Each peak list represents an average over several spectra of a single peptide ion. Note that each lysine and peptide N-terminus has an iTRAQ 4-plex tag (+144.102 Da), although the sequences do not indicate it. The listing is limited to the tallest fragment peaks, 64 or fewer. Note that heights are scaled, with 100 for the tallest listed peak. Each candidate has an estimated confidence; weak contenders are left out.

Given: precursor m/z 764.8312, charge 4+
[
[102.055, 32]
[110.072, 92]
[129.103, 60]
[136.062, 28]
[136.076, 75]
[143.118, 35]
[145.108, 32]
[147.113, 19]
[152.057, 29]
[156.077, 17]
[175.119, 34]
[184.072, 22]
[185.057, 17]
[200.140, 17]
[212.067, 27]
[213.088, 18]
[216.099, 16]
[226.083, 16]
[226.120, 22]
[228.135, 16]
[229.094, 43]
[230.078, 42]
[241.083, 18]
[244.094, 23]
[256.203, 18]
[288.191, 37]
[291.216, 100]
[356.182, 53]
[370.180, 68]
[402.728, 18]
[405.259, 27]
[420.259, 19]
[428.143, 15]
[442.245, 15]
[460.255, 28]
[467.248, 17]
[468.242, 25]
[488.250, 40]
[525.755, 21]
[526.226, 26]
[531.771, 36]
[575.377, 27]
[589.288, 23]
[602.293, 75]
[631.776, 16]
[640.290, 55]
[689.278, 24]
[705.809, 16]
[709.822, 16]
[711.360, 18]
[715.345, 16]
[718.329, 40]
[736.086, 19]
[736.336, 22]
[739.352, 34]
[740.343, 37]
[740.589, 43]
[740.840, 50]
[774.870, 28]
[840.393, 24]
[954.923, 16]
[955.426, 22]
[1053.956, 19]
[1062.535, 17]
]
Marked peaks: 175.12 is y1 +R | 575.38 is y3 +QK | 288.19 is y3++ | 402.73 is y5++ +ND | 467.25 is y6++ +E | 1062.54 is y7 +E | 531.77 is y7++ | 589.29 is y8++ +D | 718.33 is y10++ +EE | 774.87 is y11++ +I | 840.39 is y12++ +M | 954.92 is y14++ +ND | 488.25 is b3 +VED | 602.29 is b4 +N | 739.35 is b5 +H | 370.18 is b5++ | 689.28 is b10++ | 1053.96 is y16-H3PO4++ | 468.24 is b7-H3PO4++ | 525.76 is b8-H3PO4++ | 640.29 is b10-H3PO4++ | 705.81 is b11-H3PO4++ | 460.26 is a3 | 711.36 is a5 | 740.34 is p-H3PO4++++ | 216.10 is internal-EN-CO | 226.08 is internal-EN-H2O | 230.08 is internal-DN | 244.09 is internal-EN | 102.06 is imm E | 110.07 is imm H | 145.11 is tag ion | 740.59 is p-H3PO4++++ M+1 | 740.84 is p-H3PO4++++ M+2 | 955.43 is y14++ M+1
Assignment: VEDNHLT(ph)DNDMIEEDEENDQKR
ID confidence: 99%
Other possibilities: none close
Mods: phosphorylation on T7
Monoisotopic mass: 3055.2958 Da
Matched intensity: 58%
Backbone bonds with an ion: 13 of 21
Order not fixed by the main ion series: V1-D3, L6-D8, N9-D10, N18-D19, Q20-K21

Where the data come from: Sample organism: Plasmodium falciparum. The technique used to fragment the peptides was HCD.